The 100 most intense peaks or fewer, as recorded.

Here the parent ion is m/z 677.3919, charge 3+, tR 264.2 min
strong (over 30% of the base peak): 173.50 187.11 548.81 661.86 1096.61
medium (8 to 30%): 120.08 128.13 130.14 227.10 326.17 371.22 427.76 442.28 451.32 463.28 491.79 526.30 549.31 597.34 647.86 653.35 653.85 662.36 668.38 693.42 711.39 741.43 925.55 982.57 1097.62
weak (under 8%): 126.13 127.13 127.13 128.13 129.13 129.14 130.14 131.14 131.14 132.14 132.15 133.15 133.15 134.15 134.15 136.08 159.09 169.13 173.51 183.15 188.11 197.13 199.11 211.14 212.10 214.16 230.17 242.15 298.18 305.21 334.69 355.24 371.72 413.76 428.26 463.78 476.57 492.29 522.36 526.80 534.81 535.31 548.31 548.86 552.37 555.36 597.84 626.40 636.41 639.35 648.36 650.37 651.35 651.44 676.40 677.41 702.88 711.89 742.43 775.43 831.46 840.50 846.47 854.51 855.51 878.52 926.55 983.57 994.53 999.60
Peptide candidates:
  (+304.21)-HIADLAGNPEVILPVPA (99%)
Modifications: a TMTpro tag on the N-terminus
Molecular formula: C87[13C]7H153N21[15N]2O26
Calculated mass: 2029.1533 Da
Intensity explained: 75%
Cleavages seen: 12 of 16
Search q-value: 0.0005
Precursor neutral mass: 2029.154 Da
Termini: one end was not made by the enzyme
Annotation: 126.13 -> reporter, 127.13 -> reporter, 127.13 -> reporter, 128.13 -> reporter, 128.13 -> reporter, 129.13 -> reporter, 129.14 -> reporter, 130.14 -> reporter, 130.14 -> reporter, 131.14 -> reporter, 131.14 -> reporter, 132.14 -> reporter, 132.15 -> reporter, 133.15 -> reporter, 133.15 -> reporter, 134.15 -> reporter, 134.15 -> reporter, 169.13 -> int(PV-CO), 183.15 -> int(LP-CO), 187.11 -> y2, 188.11 -> y2 isotope, 197.13 -> int(PV), 199.11 -> int(PE-CO), 211.14 -> int(LP), 212.10 -> int(NP), 227.10 -> int(PE), 242.15 -> int(LAG), 305.21 -> cleaved tag, 326.17 -> int(PEV), 371.22 -> b4++, 371.72 -> b4++ isotope, 427.76 -> b5++, 428.26 -> b5++ isotope, 442.28 -> b1, 463.28 -> b6++, 463.78 -> b6++ isotope, 491.79 -> b7++, 492.29 -> b7++ isotope, 548.81 -> b8++, 549.31 -> b8++ isotope, 555.36 -> b2, 597.34 -> b9++, 597.84 -> b9++ isotope, 626.40 -> b3, 653.35 -> b10-NH3++, 653.85 -> b10-NH3++ isotope, 661.86 -> b10++, 662.36 -> b10++ isotope, 702.88 -> b11-NH3++, 711.39 -> b11++, 711.89 -> b11++ isotope, 741.43 -> b4, 742.43 -> b4 isotope, 854.51 -> b5, 855.51 -> b5 isotope, 925.55 -> b6, 926.55 -> b6 isotope, 982.57 -> b7, 983.57 -> b7 isotope, 1096.61 -> b8, 1097.62 -> b8 isotope

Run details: The specimen is from Mus musculus. Proteins were proteolysed with trypsin. Instrument: Orbitrap Fusion; fragmentation: HCD.